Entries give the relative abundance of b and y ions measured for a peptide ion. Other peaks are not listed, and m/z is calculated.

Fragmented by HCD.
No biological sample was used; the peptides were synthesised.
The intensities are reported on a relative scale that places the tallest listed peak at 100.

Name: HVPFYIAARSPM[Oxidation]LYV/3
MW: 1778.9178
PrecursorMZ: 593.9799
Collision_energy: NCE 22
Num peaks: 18
118.086 9 y1
237.135 21 b2
281.150 21 y2
322.663 1 b5++
379.205 5 b6++
394.234 2 y3
414.724 5 b7++
481.256 2 b4
528.293 3 b9++
571.809 5 b10++
644.319 10 b5
693.853 47 b12++
725.354 2 y6
750.395 100 b13++
757.403 4 b6
831.927 23 b14++
952.492 2 y8
1023.529 3 y9

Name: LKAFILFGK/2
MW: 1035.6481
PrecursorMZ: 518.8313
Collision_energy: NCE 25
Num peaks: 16
147.113 2 y1
204.134 5 y2
242.186 30 b2
313.223 6 b3
351.203 7 y3
460.292 2 b4
462.289 34 y8++
464.287 7 y4
573.376 3 b5
577.371 7 y5
686.460 2 b6
724.439 17 y6
795.476 100 y7
833.528 2 b7
890.550 1 b8
923.571 4 y8

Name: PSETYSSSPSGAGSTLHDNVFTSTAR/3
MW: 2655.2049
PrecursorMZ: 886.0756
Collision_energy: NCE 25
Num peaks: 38
175.119 4 y1
185.092 20 b2
246.156 1 y2
314.135 28 b3
415.182 31 b4
434.236 3 y4
535.283 6 y5
574.278 16 y10++
578.246 20 b5
630.820 3 y11++
665.278 12 b6
681.344 3 y12++
682.352 13 y6
724.860 2 y13++
752.310 7 b7
753.371 8 y14++
781.420 4 y7
788.889 4 y15++
817.400 10 y16++
823.868 5 b17++
839.342 8 b8
860.916 6 y17++
881.382 9 b18++
895.463 11 y8
909.442 100 y18++
938.403 2 b19++
952.958 46 y19++
996.474 45 y20++
1010.490 15 y9
1023.427 2 b10
1039.990 90 y21++
1121.522 38 y22++
1147.549 12 y10
1172.046 27 y23++
1236.567 13 y24++
1260.633 3 y11
1280.083 12 y25++
1505.734 3 y14

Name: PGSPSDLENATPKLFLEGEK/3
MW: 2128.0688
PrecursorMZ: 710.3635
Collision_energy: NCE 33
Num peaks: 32
147.113 29 y1
155.081 100 b2
242.114 91 b3
276.155 6 y2
333.177 41 y3
339.166 5 b4
462.219 18 y4
530.805 22 y9++
541.225 18 b6
575.304 16 y5
581.329 5 y10++
654.309 9 b7
673.869 7 y12++
704.359 4 b14++
722.372 25 y6
738.391 5 y13++
783.352 12 b8
794.933 11 y14++
835.456 28 y7
852.446 10 y15++
895.962 9 y16++
927.468 4 b18++
944.489 25 y17++
963.551 7 y8
988.005 7 y18++
1016.515 13 y19++
1060.604 62 y9
1069.480 4 b11
1161.651 17 y10
1232.688 9 y11
1346.731 9 y12
1475.774 4 y13